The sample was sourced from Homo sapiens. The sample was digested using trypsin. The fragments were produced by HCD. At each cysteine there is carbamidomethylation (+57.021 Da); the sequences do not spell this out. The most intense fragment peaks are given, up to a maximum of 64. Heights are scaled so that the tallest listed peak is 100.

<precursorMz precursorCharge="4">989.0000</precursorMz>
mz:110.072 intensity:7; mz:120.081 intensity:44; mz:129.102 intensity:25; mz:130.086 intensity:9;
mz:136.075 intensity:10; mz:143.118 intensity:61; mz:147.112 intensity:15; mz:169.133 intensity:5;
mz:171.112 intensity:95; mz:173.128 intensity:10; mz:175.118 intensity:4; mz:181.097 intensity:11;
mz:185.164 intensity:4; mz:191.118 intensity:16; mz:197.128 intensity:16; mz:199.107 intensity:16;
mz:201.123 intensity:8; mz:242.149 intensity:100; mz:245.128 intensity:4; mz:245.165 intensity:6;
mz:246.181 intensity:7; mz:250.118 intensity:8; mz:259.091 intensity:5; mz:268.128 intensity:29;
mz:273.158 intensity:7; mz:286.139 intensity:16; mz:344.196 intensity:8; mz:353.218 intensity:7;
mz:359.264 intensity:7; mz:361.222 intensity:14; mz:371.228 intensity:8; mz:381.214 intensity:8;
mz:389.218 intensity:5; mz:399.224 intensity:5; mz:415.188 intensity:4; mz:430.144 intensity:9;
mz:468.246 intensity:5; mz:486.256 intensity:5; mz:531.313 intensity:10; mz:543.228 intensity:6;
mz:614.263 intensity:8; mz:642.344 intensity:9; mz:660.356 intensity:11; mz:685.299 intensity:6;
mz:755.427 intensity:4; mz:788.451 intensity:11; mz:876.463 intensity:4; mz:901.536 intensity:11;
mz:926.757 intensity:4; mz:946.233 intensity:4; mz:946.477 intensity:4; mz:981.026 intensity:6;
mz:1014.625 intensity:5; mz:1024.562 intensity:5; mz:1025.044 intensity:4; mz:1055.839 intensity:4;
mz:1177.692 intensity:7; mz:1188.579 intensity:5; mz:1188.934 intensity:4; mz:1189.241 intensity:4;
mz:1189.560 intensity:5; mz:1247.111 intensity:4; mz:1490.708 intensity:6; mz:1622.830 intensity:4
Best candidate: GIAFPTSISVNNCVCHFSPLKSDQDYILKEGDLVK picked at isotope +1 (70%); alternatively GIAFPTSISVNN(+0.98)CVCHFSPLKSDQDYILKEGDLVK (10%); alternatively GIAFPTSISVN(+0.98)NCVCHFSPLKSDQDYILKEGDLVK (10%)
Identified fragments for the first candidate: b3+ at 242.15, b2+ at 171.11, a2+ at 143.12, imm(F) at 120.08, internal-PTS-H2O at 268.13, y1-H2O+ at 129.10, internal-PTS at 286.14, internal-PT at 199.11, y1+ at 147.11, a4+ at 361.22, internal-PT-H2O at 181.10, y8+ at 901.54, y6+ at 660.36, y7+ at 788.45, y5+ at 531.31, imm(Y) at 136.08, internal-SI-CO at 173.13, y1-NH3+ at 130.09, y6-H2O+ at 642.34, internal-SI at 201.12, internal-LKE at 371.23, imm(H) at 110.07, y3+ at 359.26, y10+ at 1177.69, internal-LKE-H2O at 353.22, y2+ at 246.18, y17++ at 981.03, internal-PTSI at 399.22, internal-PTSIS at 486.26, y9+ at 1014.63, b4+ at 389.22, y31+++ at 1188.58, internal-FP at 245.13, y27+++ at 1055.84, y14+ at 1622.83